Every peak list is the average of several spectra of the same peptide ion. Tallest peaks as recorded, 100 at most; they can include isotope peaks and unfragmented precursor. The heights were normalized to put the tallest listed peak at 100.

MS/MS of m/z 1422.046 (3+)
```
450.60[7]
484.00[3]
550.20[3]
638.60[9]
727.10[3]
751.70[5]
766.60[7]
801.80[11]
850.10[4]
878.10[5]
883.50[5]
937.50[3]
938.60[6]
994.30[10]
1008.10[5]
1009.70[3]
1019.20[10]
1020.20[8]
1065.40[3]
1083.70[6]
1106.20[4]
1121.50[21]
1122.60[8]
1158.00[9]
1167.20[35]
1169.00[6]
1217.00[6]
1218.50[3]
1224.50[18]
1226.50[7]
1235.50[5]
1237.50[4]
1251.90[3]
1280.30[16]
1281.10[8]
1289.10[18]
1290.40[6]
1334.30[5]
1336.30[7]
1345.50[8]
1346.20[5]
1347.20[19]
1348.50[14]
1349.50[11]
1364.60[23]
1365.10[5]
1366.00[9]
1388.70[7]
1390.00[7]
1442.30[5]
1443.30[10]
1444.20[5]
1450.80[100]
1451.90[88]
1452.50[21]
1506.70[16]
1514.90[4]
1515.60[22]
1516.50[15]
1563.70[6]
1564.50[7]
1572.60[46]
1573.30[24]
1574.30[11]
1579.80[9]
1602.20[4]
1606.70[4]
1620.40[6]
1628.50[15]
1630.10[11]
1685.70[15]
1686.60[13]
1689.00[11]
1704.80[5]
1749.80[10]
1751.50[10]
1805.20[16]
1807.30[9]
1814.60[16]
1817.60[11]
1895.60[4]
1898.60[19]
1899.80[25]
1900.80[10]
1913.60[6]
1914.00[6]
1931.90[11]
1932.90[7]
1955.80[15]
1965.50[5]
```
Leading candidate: QILLGIQELLNEPNIQDPAQAEAYTIYC(+57.02)QNRVEYEK
Match probability: 99%
PTMs: carbamidomethylation on C28
Intensity explained: 39%
Bond coverage: 17 of 35
Organism: Homo sapiens
Residues whose order the peaks leave open: Q1-L3, L4-I6, P13-I15, P18-Q20, A21-A23, T25-I26, Y27-C28, N30-E33, Y34-K36
Matched peaks:
| m/z | ion |
|---|---|
| 550.20 | y4-H2O |
| 638.60 | b6 |
| 766.60 | b7 |
| 801.80 | y12++ |
| 883.50 | y13++ |
| 937.50 | y7 |
| 1019.20 | y16++ |
| 1065.40 | y8 |
| 1121.50 | b10 |
| 1122.60 | b10 iso1 |
| 1158.00 | y19-H2O++ |
| 1167.20 | y19++ |
| 1224.50 | y20++ |
| 1364.60 | b12 |
| 1388.70 | y10 |
| 1450.80 | y24++ |
| 1515.60 | y25++ |
| 1572.60 | y26++ |
| 1685.70 | y28++ |
| 1689.00 | b15 |
| 1749.80 | y29++ |
| 1913.60 | b33++ |
| 1931.90 | b17 |
| 1932.90 | b17 iso1 |
| 1955.80 | y33++ |

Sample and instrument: The sample under study is from Homo sapiens. Precursors were fragmented using CID. Fragment m/z values are accurate only to about 0.5.